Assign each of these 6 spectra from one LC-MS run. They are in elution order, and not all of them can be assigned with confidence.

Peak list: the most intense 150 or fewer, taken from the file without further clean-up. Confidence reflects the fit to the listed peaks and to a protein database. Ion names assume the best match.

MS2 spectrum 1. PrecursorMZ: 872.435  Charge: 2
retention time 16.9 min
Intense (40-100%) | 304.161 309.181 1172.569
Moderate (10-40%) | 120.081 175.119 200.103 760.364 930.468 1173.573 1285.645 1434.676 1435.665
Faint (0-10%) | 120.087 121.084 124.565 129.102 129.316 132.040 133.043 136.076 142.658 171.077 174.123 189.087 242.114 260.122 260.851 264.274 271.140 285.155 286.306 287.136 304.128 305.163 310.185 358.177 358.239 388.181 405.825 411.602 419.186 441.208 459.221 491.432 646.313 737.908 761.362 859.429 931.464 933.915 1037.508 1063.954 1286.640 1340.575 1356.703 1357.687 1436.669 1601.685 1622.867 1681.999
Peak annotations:
175.119	y1 +R
304.161	y2 +E
419.186	y3 +N(deam)
646.313	y5 +NL
760.364	y6 +N
859.429	y7 +V
930.468	y8 +A
1172.569	y10 +NQ
1285.645	y11 +I
1356.703	y12 +A
189.087	b2 +TS
260.122	b3 +A
388.181	b4 +Q
459.221	b5 +A
287.136	y2-NH3
171.077	b2-H2O
242.114	b3-H2O
441.208	b5-H2O
200.103	AQ internal
271.140	AQA internal
285.155	AVN internal
305.163	y2 isotope
761.362	y6 isotope
931.464	y8 isotope
1173.573	y10 isotope
1286.640	y11 isotope
Ranked matches:
  TSAQAINQAVNNLN(deam)ER | very high, 99%
Elemental formula: C70H118N24O28

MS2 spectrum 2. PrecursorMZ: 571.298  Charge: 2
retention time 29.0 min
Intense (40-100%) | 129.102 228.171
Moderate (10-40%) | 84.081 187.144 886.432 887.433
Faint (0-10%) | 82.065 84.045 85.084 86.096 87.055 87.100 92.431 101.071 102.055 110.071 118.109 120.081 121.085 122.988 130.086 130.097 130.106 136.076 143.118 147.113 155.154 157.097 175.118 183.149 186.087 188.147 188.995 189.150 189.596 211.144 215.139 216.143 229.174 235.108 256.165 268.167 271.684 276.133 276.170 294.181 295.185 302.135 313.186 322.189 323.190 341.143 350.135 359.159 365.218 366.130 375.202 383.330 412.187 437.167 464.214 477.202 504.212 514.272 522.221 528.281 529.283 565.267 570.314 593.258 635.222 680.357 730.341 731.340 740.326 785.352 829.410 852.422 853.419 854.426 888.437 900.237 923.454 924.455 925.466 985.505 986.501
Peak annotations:
147.113	y1 +K
294.181	y2 +F
365.218	y3 +A
528.281	y4 +Y
730.341	y6 +SD
829.410	y7 +V
886.432	y8 +G
985.505	y9 +V
157.097	b1 +(cam)-V
256.165	b2 +V
313.186	b3 +G
130.086	y1-NH3
276.170	y2-H2O
129.102	a1
228.171	a2
235.108	YA internal
302.135	VSD internal
350.135	DYA internal
359.159	GVSD internal
366.130	SDY internal
437.167	SDYA internal
84.081	K-NH3 immonium
120.081	F immonium
136.076	Y immonium
85.084	K-NH3 immonium isotope
121.085	F immonium isotope
130.106	a1 isotope
229.174	a2 isotope
295.185	y2 isotope
529.283	y4 isotope
731.340	y6 isotope
887.433	y8 isotope
888.437	y8 2nd isotope
986.501	y9 isotope
Ranked matches:
  (cam)-VVGVSDYAFK | high, 90%
Elemental formula: C53H80N12O16

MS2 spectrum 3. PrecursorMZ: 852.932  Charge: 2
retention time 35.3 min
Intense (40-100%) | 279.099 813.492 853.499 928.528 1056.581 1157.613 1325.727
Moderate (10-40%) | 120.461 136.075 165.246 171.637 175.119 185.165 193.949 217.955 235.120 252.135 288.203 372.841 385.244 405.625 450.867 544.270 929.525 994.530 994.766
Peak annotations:
175.119	y1 +R
288.203	y2 +I
813.492	y7
928.528	y8 +N(deam)
1056.581	y9 +Q
1157.613	y10 +T
1325.727	y12 +PA
279.099	b2 +YD
136.075	Y immonium
929.525	y8 isotope
Ranked matches:
  YDTPATQN(deam)GQNLIIR | very high, 99%
Elemental formula: C73H117N21O26

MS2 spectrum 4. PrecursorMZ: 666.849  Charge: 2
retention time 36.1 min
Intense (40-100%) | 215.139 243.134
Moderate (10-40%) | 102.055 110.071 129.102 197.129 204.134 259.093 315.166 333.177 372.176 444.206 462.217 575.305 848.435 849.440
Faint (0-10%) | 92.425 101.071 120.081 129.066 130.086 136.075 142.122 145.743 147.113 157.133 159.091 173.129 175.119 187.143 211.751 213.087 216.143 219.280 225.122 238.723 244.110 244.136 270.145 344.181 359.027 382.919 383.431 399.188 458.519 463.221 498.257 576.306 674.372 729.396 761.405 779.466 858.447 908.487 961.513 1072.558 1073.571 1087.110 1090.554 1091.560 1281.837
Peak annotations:
147.113	y1 +K
333.177	y2 +E(cam)
462.217	y3 +E
575.305	y4 +I
674.372	y5 +V
761.405	y6 +S
848.435	y7 +S
961.513	y8 +I
1090.554	y9 +E
243.134	b2 +LE
372.176	b3 +E
129.102	y1-H2O
130.086	y1-NH3
315.166	y2-H2O
444.206	y3-H2O
1072.558	y9-H2O
225.122	b2-H2O
215.139	a2
344.181	a3
259.093	EE internal
102.055	E immonium
216.143	a2 isotope
244.136	b2 isotope
463.221	y3 isotope
576.306	y4 isotope
849.440	y7 isotope
1073.571	y9-H2O isotope
1091.560	y9 isotope
Ranked matches:
  LEEISSVIEE(cam)K | moderate, 75%

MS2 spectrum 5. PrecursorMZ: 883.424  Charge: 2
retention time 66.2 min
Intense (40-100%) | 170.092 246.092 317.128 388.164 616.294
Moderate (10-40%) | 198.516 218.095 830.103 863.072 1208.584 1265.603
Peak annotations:
616.294	y5
1208.584	y10
1265.603	y11 +G
246.092	b2 +(cam)-GM
317.128	b3 +A
388.164	b4 +A
218.095	a2
Ranked matches:
  (cam)-GMAALGYTLNTPEENK | very low, 35%

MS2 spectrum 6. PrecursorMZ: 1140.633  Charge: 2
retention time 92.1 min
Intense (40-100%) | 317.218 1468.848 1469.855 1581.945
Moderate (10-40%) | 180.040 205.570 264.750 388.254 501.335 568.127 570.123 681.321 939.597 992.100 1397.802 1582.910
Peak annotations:
317.218	y3 +GIK
388.254	y4 +A
501.335	y5 +L
939.597	y9
1397.802	y14
1468.848	y15 +A
1581.945	y16 +I
681.321	b8-H2O
1469.855	y15 isotope
Ranked matches:
  PASEGTGVIAGGSTRPIVELAGIK | high, 90%
Elemental formula: C99H170N28O33
Protein match: Small ribosomal subunit protein uS5 (rpsE, P66572)
Residues: 96-119

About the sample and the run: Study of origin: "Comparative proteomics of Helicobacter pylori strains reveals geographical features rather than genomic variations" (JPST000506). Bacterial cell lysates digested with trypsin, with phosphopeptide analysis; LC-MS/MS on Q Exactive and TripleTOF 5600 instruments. Digest: trypsin.